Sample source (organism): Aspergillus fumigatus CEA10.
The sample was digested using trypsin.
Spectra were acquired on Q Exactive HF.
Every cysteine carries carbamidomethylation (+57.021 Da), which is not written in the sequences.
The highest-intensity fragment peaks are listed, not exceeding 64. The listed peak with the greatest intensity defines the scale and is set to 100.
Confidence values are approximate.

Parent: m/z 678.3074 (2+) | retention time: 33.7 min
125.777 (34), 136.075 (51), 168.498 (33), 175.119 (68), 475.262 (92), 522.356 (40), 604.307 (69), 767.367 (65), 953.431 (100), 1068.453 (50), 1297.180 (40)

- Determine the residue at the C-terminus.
  Arginine, symbol R.

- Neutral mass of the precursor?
  1354.600 Da, obtained as 2 × (m/z − 1.00728).

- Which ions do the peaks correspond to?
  {"y1": 175.119, "y5": 475.262, "y6": 604.307, "y7": 767.367, "y9": 953.431, "y10": 1068.453, "imm(Y)": 136.075}

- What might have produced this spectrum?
  1. SSLDGEYETGAAR (99%)